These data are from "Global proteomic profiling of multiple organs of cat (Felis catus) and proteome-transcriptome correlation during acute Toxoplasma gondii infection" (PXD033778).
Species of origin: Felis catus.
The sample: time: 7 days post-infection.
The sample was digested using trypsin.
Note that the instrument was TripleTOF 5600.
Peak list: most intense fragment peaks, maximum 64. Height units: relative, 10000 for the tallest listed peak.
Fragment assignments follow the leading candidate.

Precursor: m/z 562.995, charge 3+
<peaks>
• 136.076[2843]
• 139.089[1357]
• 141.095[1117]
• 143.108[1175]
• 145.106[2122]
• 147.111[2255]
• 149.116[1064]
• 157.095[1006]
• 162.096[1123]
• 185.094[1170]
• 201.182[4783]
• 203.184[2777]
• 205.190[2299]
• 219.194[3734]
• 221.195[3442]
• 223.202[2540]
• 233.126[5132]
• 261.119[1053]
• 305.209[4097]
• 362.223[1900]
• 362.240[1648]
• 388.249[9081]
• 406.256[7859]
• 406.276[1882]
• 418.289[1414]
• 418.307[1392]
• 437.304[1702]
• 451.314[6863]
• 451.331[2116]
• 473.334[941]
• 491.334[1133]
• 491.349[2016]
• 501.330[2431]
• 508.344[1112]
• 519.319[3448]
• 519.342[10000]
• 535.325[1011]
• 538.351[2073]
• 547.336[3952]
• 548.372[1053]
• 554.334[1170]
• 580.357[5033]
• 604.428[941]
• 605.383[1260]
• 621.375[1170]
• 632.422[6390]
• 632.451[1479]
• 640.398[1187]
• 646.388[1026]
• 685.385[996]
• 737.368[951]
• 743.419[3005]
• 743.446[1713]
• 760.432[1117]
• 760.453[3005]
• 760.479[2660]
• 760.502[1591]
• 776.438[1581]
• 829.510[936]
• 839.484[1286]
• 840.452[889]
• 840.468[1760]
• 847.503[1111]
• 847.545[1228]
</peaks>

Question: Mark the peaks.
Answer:
451.31 → y1
580.36 → y2
743.42 → y3
840.47 → y4
406.26 → b1
519.34 → b2
632.42 → b3
760.48 → b4
847.50 → b5
501.33 → b2-H2O
743.45 → b4-NH3
491.35 → a2
604.43 → a3
136.08 → imm. Y
305.21 → intact tag

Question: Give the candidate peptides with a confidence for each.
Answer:
1. [iTRAQ8plex]-TILQSPYEK[iTRAQ8plex] (confidence 99%)

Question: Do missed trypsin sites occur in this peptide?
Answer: None present.

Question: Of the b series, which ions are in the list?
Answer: b1, b2, b3, b4 and b5.

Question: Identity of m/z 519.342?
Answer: The annotation at m/z 519.342 is b2, which stands for the first 2 residues (TI), charge 1+.

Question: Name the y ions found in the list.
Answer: y1, y2, y3 and y4.